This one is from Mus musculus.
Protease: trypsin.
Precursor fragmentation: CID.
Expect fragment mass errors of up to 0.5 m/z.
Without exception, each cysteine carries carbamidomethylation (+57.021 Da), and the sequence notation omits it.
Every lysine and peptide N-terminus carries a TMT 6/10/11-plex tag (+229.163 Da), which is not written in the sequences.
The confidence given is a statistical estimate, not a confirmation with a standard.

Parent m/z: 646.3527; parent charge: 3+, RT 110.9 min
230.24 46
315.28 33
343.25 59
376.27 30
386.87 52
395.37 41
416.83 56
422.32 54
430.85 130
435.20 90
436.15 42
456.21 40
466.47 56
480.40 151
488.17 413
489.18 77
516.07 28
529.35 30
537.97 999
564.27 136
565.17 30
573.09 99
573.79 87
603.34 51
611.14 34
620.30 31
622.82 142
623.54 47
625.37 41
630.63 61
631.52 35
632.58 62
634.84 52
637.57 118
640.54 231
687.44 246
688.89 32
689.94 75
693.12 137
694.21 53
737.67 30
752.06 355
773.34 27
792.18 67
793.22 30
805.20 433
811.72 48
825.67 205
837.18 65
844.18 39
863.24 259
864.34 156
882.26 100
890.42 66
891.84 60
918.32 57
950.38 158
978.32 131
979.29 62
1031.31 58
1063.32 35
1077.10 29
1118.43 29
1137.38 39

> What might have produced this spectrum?
RFQQAVDAVEEFLR (prob. 99%)

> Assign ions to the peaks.
435.20 y3, 693.12 y5, 792.18 y6, 863.24 y7, 978.32 y8, 430.85 b5(2+), 480.40 b6(2+), 537.97 b7(2+), 573.09 b8(2+), 622.82 b9(2+), 687.44 b10(2+), 752.06 b11(2+), 825.67 b12(2+), 882.26 b13(2+), 564.27 y4 or b8-H2O(2+), 640.54 precursor-H2O(3+), 694.21 y5 M+1, 793.22 y6 M+1, 864.34 y7 M+1, 979.29 y8 M+1

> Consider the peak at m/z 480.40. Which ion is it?
The ion at m/z 480.40 is b6(2+), corresponding to the first 6 residues (RFQQAV), charge 2+.

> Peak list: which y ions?
y3, y5, y6, y7 and y8.